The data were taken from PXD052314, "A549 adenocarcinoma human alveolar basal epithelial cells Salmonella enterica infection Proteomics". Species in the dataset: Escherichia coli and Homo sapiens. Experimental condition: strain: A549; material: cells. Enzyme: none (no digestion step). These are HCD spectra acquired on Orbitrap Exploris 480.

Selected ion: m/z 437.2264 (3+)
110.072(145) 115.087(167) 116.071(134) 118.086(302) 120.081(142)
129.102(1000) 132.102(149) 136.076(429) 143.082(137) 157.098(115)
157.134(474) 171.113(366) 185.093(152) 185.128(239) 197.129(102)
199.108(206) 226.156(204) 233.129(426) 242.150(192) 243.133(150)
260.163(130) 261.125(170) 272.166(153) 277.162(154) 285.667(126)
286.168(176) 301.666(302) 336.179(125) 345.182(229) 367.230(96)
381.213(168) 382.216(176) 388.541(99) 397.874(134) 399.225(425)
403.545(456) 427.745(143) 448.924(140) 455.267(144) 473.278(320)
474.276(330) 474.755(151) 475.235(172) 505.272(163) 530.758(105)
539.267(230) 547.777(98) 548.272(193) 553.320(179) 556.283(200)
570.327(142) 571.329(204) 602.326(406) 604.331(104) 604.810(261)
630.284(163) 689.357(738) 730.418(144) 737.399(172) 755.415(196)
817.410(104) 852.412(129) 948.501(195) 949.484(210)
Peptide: TPYSEKDTKQI - confident, 99%
Precursor error: +0.9 ppm
Cleavages seen: 6 of 10
Protein match: RuvB-like 2 (RUVBL2, Q9Y230)
Location: 360-370
Measured neutral mass: 1308.657 Da
Residues whose order the peaks leave open: S4-K6, D7-K9
Ions assigned:
110.072(145) [unassigned] 115.087(167) [unassigned] 116.071(134) [unassigned] 118.086(302) [unassigned] 120.081(142) [unassigned]
129.102(1000) [unassigned] 132.102(149) [y1] 136.076(429) [imm Y] 143.082(137) [unassigned] 157.098(115) [unassigned]
157.134(474) [unassigned] 171.113(366) [a2] 185.093(152) [unassigned] 185.128(239) [unassigned] 197.129(102) [unassigned]
199.108(206) [b2] 226.156(204) [unassigned] 233.129(426) [unassigned] 242.150(192) [y2-H2O] 243.133(150) [y2-NH3]
260.163(130) [y2] 261.125(170) [unassigned] 272.166(153) [unassigned] 277.162(154) [unassigned] 285.667(126) [unassigned]
286.168(176) [unassigned] 301.666(302) [unassigned] 336.179(125) [unassigned] 345.182(229) [unassigned] 367.230(96) [unassigned]
381.213(168) [unassigned] 382.216(176) [unassigned] 388.541(99) [unassigned] 397.874(134) [unassigned] 399.225(425) [unassigned]
403.545(456) [y10+++] 427.745(143) [unassigned] 448.924(140) [unassigned] 455.267(144) [unassigned] 473.278(320) [unassigned]
474.276(330) [unassigned] 474.755(151) [y8++] 475.235(172) [unassigned] 505.272(163) [unassigned] 530.758(105) [unassigned]
539.267(230) [unassigned] 547.777(98) [y9-NH3++] 548.272(193) [unassigned] 553.320(179) [unassigned] 556.283(200) [y9++]
570.327(142) [unassigned] 571.329(204) [unassigned] 602.326(406) [unassigned] 604.331(104) [y5] 604.810(261) [y10++]
630.284(163) [unassigned] 689.357(738) [unassigned] 730.418(144) [unassigned] 737.399(172) [unassigned] 755.415(196) [unassigned]
817.410(104) [unassigned] 852.412(129) [unassigned] 948.501(195) [y8] 949.484(210) [unassigned]